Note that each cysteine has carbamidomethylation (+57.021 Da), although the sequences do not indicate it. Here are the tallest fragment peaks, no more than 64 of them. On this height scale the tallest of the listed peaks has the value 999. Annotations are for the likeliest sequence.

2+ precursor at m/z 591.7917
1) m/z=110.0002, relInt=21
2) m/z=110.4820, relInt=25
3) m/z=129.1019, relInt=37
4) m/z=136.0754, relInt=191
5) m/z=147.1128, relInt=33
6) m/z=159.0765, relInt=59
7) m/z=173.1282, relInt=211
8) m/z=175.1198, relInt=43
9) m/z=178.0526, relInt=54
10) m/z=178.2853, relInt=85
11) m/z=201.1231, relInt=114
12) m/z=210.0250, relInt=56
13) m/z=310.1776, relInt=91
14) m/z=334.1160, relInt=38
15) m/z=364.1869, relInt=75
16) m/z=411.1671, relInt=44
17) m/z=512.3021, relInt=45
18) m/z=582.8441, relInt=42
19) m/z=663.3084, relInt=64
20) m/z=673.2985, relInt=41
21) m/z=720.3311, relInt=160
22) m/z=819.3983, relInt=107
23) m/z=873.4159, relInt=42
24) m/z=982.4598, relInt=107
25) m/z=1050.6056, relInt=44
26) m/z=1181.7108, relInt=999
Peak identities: 129.1019 (y(1)-18) | 136.0754 (Imm-Y) | 147.1128 (y(1)) | 173.1282 (a(2)) | 201.1231 (b(2)) | 310.1776 (y(2)) | 364.1869 (b(3)) | 663.3084 (y(5)) | 720.3311 (y(6)) | 819.3983 (y(7)) | 873.4159 (b(8)) | 982.4598 (y(8))
Top candidate: SLYVGHTDYK, near certain
Modifications: none; Molecular formula: C54H79N13O17; Monoisotopic mass: 1181.5717 Da; Error: -2.4 ppm; Cleavages seen: 6 of 9; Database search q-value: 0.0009; Observed mass: 1181.569 Da

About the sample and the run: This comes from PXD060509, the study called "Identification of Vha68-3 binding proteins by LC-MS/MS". Source organism: Drosophila melanogaster. Experimental condition: strain: S2 cell line; material: cells; extract: anti-HA immunoprecipitate, in-gel digest. The proteins underwent trypsin digestion. The spectra were recorded on Orbitrap Fusion Lumos. Peaks come from MaxQuant's processed lists, in which most multiply charged fragments are given as 1+.